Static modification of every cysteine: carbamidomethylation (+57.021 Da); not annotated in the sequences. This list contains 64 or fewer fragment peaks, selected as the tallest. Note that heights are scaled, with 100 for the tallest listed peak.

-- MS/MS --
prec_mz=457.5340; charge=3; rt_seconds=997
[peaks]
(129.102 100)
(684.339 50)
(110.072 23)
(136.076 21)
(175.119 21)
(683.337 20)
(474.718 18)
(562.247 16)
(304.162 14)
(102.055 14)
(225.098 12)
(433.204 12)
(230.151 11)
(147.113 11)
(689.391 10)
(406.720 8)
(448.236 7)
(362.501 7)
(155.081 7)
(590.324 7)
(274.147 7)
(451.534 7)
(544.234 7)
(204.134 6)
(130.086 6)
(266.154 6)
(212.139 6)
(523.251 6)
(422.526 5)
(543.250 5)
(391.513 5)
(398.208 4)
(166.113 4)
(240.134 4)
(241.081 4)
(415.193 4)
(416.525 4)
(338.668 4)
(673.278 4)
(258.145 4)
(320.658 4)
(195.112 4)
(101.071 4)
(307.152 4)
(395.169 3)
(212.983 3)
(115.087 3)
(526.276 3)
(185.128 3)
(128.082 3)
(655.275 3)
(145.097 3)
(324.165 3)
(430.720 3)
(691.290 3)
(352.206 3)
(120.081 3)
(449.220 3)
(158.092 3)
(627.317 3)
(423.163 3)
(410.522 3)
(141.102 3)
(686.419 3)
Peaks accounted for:
y1: 175.119
y2^2: 166.113
y4^2: 266.154
y7^2: 474.718
y8^2: 543.250
y8^3: 362.501
y9^3: 391.513
b4: 423.163
y1-17: 158.092
a4: 395.169
precursor-18^3: 451.534
immonium Q: 101.071
immonium E: 102.055
immonium H: 110.072
Best match: (pyro)-QSSHCQEAERR, probability 98%
PTMs: cyclisation to pyroglutamate on the N-terminus; Monoisotopic mass: 1369.5793 Da; Matched intensity: 22%; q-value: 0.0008; Protein match: Guanylate cyclase soluble subunit alpha-1 (Gucy1a1, Q9ERL9); Protein positions: 172-182; Organism: Mus musculus; Residues the ladder does not order: Q1-S2, C5-E7, A8-E9

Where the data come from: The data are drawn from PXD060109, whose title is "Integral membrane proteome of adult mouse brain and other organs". The origin of the sample is Mus musculus. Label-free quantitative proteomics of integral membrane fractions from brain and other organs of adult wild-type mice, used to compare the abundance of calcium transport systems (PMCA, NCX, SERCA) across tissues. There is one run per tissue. Sample conditions: genotype: wild type; material: lung; extract: integral membrane fraction (carbonate-extracted); time: adult. Peptides were generated by digestion with trypsin.